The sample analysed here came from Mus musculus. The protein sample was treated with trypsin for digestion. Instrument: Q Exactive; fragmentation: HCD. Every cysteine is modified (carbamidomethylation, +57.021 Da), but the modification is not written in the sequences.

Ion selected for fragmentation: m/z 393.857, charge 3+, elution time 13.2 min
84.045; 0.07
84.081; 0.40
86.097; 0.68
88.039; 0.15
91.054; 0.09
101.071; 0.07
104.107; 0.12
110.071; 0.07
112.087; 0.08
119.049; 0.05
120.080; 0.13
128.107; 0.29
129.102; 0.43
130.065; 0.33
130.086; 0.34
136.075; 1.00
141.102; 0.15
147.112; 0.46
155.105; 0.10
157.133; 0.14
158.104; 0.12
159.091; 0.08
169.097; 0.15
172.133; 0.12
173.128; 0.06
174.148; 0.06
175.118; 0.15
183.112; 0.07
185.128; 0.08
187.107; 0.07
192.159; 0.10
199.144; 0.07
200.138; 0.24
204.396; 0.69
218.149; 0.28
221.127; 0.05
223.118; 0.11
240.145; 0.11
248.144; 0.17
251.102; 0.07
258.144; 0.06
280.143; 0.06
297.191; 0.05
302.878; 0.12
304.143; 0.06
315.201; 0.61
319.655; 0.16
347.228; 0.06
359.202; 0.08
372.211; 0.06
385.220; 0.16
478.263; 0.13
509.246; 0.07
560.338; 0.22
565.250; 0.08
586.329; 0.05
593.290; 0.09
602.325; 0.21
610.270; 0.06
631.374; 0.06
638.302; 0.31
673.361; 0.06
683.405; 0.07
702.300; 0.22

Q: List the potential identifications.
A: M[Oxidation]RPWDYPAK (0.99)

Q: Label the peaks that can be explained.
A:
136.08	imm. Y
315.20	y3
147.11	y1
129.10	y1-H2O
84.08	imm. K-NH3
130.09	y1-NH3
638.30	b5-CH4SO
218.15	y2
200.14	y2-H2O
702.30	b5
88.04	imm. D
478.26	y4
158.10	y3++
240.15	b2-CH4SO
593.29	y5
159.09	imm. W
112.09	imm. R-NH3
304.14	b2
297.19	y3-H2O

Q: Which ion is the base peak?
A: Identity of m/z 136.075: imm. Y - the immonium ion of tyrosine.

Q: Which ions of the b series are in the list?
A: b2 and b5.